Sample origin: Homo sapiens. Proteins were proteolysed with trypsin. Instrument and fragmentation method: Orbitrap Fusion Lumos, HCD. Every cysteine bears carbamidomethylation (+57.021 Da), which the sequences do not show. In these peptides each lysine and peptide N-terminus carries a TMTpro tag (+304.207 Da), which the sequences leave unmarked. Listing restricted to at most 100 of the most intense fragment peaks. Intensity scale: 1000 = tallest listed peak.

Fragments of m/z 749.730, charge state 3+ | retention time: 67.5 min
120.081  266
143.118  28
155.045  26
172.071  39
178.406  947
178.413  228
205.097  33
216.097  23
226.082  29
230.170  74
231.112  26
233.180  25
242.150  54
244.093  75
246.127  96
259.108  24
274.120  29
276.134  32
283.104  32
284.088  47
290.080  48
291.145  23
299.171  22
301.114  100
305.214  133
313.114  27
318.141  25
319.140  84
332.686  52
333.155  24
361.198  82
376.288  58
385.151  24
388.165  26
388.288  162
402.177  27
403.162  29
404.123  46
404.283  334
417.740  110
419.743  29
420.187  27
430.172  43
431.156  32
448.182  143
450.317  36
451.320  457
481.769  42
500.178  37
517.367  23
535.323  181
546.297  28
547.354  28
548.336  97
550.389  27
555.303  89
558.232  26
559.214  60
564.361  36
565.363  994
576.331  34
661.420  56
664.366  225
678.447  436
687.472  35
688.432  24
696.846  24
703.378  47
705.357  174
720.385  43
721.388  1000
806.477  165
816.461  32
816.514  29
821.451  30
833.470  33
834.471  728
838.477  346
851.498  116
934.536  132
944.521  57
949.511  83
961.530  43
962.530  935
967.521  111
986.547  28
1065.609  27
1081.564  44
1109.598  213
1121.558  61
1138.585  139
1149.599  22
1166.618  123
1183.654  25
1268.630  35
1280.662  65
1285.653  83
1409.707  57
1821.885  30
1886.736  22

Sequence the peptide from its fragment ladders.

A precursor at m/z 749.730 with charge 3+ means a neutral mass of 2246.168 Da.

y-ion ladder, read starting at the C-terminus, from H2O plus a proton (19.018):
y1 451.320: +432.302 = K(+304.21)
y2 565.363: +114.043 = N
y3 678.447: +113.084 = L/I
y4 838.477: +160.030 = C(+57.02)
y5 967.521: +129.044 = E
y6 1081.564: +114.043 = N
y7 1138.585: +57.021 = G
y8 1285.653: +147.068 = F
Whole peptide (MH+) minus the last y ion: 961.52 = a gap of unknown composition

b ladder, read from the N-terminal end, beginning with a proton (1.007):
b1 404.283: +403.276 = V with the terminal +304.21
b2 535.323: +131.040 = M
b3 664.366: +129.043 = E
b4 721.388: +57.022 = G
b5 834.471: +113.083 = L/I
b6 962.530: +128.059 = Q
b7 1109.598: +147.068 = F
b8 1166.618: +57.020 = G
b9 1280.662: +114.044 = N
b10 1409.707: +129.045 = E

The peptide VMEGLQFGNECLNK is the match, with a theoretical mass of 2246.168 Da. Telling L from I takes more than these masses.

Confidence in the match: 0.99
Annotated peaks:
120.08 → Imm-F
172.07 → int. GN
205.10 → int. FG
216.10 → int. NE-CO
226.08 → int. NE-H2O
242.15 → int. LQ
244.09 → int. NE
246.13 → int. CL-CO
274.12 → int. CL
276.13 → int. QF
283.10 → int. GNE-H2O
290.08 → int. EC
299.17 → int. GLQ
301.11 → int. GNE
305.21 → whole tag
319.14 → int. FGN
333.16 → int. QFG
376.29 → a1
385.15 → int. ECL-H2O
388.17 → int. CLN
403.16 → int. ECL
404.12 → int. NEC
404.28 → b1
419.74 → y4²⁺
448.18 → int. FGNE
451.32 → y1
535.32 → b2
547.35 → y2-H2O
548.34 → y2-NH3
565.36 → y2
661.42 → y3-NH3
664.37 → b3
678.45 → y3
703.38 → b4-H2O
721.39 → b4
806.48 → a5
816.46 → b5-H2O
821.45 → y4-NH3
834.47 → b5
838.48 → y4
934.54 → a6
944.52 → b6-H2O
949.51 → y5-H2O
962.53 → b6
967.52 → y5
1081.56 → y6
1109.60 → b7
1121.56 → y7-NH3
1138.59 → y7
1149.60 → b8-NH3
1166.62 → b8
1268.63 → y8-NH3
1280.66 → b9
1285.65 → y8
1409.71 → b10